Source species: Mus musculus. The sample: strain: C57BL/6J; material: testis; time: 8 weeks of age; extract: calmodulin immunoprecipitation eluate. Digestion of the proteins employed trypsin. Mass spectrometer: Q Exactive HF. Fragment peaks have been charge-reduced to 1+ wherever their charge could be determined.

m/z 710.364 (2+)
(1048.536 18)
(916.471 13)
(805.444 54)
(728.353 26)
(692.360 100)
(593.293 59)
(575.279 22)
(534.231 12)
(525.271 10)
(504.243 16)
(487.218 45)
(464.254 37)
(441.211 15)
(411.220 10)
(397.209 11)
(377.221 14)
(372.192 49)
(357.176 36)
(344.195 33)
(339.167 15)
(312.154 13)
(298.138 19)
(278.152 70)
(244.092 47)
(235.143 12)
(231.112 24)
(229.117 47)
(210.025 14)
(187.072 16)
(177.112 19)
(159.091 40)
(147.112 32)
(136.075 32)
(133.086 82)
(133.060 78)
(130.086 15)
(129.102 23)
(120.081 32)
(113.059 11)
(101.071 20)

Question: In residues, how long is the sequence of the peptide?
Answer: Peptide length = 12 residues.

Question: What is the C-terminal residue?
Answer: Residue: lysine (K).

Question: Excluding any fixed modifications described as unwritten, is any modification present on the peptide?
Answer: Yes, the peptide bears cyclisation to pyroglutamate on the N-terminus.

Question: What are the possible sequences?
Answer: [Gln->pyro-Glu]-QFIDQLVESVMK [high, 99%]

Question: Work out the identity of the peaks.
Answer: 692.36 -> y6; 278.15 -> y2; 593.29 -> y5; 805.44 -> y7; 372.19 -> b3; 244.09 -> internal-DQ; 229.12 -> internal-ID; 487.22 -> b4; 464.25 -> y4; 357.18 -> internal-IDQ; 344.20 -> a3; 147.11 -> y1; 120.08 -> Imm-F; 728.35 -> b6; 231.11 -> a2; 129.10 -> y1-H2O; 575.28 -> y5-H2O; 101.07 -> Imm-Q; 1048.54 -> y9; 504.24 -> internal-FIDQ; 130.09 -> y1-NH3; 377.22 -> y3; 916.47 -> y8-NH3

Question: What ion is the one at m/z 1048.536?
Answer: That peak, m/z 1048.536, is y9: the last 9 residues (DQLVESVMK), charge 1+.

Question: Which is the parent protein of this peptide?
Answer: A-kinase anchor protein 4 (Akap4, Q60662), residues 694 to 705 (not unique: other genes encoding it, 1).

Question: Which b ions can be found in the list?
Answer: b3, b4 and b6.

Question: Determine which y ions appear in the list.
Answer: y1, y2, y3, y4, y5, y6, y7 and y9.